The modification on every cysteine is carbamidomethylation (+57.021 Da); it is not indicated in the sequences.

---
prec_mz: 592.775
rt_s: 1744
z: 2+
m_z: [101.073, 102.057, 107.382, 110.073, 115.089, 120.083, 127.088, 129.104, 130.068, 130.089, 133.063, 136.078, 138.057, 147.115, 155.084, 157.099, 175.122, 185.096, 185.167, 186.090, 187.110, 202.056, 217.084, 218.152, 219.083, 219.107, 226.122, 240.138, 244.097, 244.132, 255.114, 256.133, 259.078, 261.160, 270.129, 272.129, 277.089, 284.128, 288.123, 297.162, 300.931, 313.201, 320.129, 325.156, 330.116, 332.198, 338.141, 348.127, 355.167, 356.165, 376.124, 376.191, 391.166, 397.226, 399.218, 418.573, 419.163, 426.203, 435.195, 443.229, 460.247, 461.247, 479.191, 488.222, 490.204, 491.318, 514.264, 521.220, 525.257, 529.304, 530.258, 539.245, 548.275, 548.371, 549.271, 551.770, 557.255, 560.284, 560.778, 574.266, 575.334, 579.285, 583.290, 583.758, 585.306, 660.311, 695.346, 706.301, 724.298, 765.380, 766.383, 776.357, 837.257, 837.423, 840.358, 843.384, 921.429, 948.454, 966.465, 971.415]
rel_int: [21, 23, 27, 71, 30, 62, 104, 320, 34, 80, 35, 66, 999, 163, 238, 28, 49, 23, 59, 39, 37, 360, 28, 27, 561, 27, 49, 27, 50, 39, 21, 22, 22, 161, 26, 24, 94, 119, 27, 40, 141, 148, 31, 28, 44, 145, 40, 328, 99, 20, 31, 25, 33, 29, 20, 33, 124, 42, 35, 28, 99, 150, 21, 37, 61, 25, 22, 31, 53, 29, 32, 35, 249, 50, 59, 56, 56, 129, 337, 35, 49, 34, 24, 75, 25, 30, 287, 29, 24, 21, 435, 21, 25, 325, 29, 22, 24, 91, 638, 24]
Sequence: AM[+15.9949]EAAFSEANK (0.99)
Chemical formula: C49H77N13O19S
Explained intensity: 58%
Bond coverage: 9 of 10
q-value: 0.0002
Taxon: Carnobacterium maltaromaticum
Order taken from the database: S7-E8
Peak identities: y1+ +K at 147.115; y2+ +N at 261.160; y3+ +A at 332.198; y5+ +SE at 548.275; y6+ +F at 695.346; y7+ +A at 766.383; y8+ +A at 837.423; y9+ +E at 966.465; y10++ +M[+15.9949] at 557.255; b2+ +AM[+15.9949] at 219.083; b3+ +E at 348.127; b4+ +A at 419.163; b5+ +A at 490.204; y1-H2O+ at 129.104; y1-NH3+ at 130.089; y2-NH3+ at 244.132; y4-H2O+ at 443.229; y9-H2O+ at 948.454; y10-CH4SO++ at 525.257; b2-CH4SO+ at 155.084; b3-CH4SO+ at 284.128; b3-H2O+ at 330.116; b4-CH4SO+ at 355.167; b5-CH4SO+ at 426.203; b7-CH4SO+ at 660.311; b7-H2O+ at 706.301; a3+ at 320.129; prec-CH4SO++ at 560.778; int AN at 186.090; int SE at 217.084; int M[+15.9949]E-H2O at 259.078; int EAA at 272.129; int M[+15.9949]E at 277.089; int SEA at 288.123; int AFSE at 435.195; Imm-E at 102.057; Imm-F at 120.083

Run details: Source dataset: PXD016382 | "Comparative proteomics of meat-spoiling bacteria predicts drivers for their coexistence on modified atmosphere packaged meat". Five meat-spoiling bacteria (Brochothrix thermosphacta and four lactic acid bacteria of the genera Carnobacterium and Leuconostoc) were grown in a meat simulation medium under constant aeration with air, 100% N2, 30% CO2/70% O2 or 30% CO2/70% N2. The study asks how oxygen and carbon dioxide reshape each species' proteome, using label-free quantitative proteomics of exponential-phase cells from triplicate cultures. The sample: material: bacterial cells; medium: meat simulation medium; time: exponential growth phase. The proteins had been digested by trypsin. Fragmentation was carried out by HCD, with Q Exactive HF-X as the instrument.